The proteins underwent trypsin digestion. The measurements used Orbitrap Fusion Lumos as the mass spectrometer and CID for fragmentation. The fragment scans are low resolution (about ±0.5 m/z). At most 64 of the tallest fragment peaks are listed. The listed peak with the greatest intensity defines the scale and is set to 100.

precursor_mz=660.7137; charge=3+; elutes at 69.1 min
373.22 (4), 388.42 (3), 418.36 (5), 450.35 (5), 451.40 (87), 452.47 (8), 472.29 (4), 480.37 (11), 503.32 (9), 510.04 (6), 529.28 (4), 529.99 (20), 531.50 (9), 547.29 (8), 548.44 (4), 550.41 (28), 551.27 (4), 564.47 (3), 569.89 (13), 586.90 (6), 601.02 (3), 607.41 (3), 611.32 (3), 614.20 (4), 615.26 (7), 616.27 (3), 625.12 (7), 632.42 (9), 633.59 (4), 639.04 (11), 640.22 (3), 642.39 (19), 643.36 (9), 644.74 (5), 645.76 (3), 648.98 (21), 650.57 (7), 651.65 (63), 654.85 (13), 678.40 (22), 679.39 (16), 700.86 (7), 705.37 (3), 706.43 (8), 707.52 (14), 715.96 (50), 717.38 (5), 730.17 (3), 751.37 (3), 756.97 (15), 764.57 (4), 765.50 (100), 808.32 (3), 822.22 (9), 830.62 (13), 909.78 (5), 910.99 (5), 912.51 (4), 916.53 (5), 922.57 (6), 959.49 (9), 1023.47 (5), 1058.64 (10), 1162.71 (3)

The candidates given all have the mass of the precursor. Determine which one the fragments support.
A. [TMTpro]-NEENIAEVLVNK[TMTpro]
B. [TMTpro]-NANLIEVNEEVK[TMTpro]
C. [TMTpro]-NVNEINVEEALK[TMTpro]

The answer is B. Matching the b and y ions to the spectrum gives 4 for A, 10 for B and 4 for C.

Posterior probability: 99%
Matched peaks: 765.50 b11²⁺; 451.40 y1; 651.65 b9²⁺; 715.96 b10²⁺; 550.41 y2; 529.99 b7²⁺; 642.39 b9-H2O²⁺; 830.62 b5; 654.85 prec-H2O³⁺; 480.37 b6²⁺; 1058.64 b7; 959.49 b6; 632.42 y8²⁺; 452.47 y1 iso1; 922.57 y5; 586.90 b8²⁺; 717.38 b4; 551.27 y2 iso1; 472.29 b2-H2O